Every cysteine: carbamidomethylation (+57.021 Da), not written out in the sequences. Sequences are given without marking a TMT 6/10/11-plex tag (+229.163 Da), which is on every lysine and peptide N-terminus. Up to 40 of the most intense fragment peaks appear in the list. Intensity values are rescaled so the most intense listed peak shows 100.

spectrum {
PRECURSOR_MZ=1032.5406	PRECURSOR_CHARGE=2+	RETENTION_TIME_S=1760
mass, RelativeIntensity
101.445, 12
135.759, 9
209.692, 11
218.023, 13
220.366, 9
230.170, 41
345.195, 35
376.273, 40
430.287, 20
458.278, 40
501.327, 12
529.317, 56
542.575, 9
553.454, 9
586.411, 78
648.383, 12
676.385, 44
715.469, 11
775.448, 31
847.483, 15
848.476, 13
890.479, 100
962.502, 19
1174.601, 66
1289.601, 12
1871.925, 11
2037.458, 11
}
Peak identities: b6 at 890.479; y3 at 586.411; y8 at 1174.601; b3 at 529.317; b4 at 676.385; intact tag at 230.170; b2 at 458.278; y1 at 376.273; b1 at 345.195; b5 at 775.448; a2 at 430.287; y6 at 962.502; y5 at 847.483; y9 at 1289.601; a3 at 501.327
Candidate: DLAFVDPDDCTPLK
Certainty: secure
Other possibilities: none in contention
Share of listed intensity explained: 82%; Bond coverage: 10 of 13; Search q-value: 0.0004; Measured neutral mass: 2063.067 Da; Stretches of unproven order: P7-D8, C10-T11, P12-L13

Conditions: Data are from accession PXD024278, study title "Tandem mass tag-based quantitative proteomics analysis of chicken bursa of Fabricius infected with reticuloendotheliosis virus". The sample was obtained from Gallus gallus. The study examines how reticuloendotheliosis virus infection changes the proteome of the chicken bursa of Fabricius over time. Uninfected control chickens were compared with chickens 7, 14, 21 and 28 days after intraperitoneal infection, three chickens per group, using TMT labelling with all groups pooled in each multiplexed set. The sample: strain: specific-pathogen-free chicken; material: bursa of Fabricius; fraction: 5. The peptides come from proteins digested with trypsin. Note that the data were acquired on Q Exactive Plus with HCD fragmentation.